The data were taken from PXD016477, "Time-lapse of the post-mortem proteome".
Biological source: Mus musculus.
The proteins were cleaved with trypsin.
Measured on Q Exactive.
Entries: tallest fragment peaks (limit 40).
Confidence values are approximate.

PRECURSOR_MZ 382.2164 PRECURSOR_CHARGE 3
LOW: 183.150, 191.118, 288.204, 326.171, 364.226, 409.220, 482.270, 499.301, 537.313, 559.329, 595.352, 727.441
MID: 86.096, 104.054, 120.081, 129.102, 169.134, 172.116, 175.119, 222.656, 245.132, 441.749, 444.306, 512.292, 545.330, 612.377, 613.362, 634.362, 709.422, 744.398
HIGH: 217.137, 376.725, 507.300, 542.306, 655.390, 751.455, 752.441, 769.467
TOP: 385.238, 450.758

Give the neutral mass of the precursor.
It is 1143.627 Da, since (m/z − 1.00728) × 3 gives that value.

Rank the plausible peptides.
MLMPLDRLR [99%]

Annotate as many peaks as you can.
* 385.238 = y6++
* 450.758 = y7++
* 752.441 = y6-NH3+
* 507.300 = y8++
* 769.467 = y6+
* 217.137 = a2+
* 655.390 = y5-NH3+
* 376.725 = y6-NH3++
* 542.306 = y4-NH3+
* 751.455 = y6-H2O+
* 222.656 = y3++
* 444.306 = y3+
* 104.054 = imm. M
* 175.119 = y1+
* 86.096 = imm. L/I
* 441.749 = y7-H2O++
* 245.132 = b2+
* 288.204 = y2+
* 326.171 = internal-PLD
* 482.270 = internal-PLDR
* 559.329 = y4+

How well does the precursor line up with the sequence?
Compared with the calculated m/z (382.2158), the error amounts to +1.5 ppm.

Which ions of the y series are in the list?
y1, y2, y3, y4, y6, y7 and y8.

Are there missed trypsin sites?
Uncut after R7; total 1.

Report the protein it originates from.
Plectin (Plec, Q9QXS1), residues 5 to 13.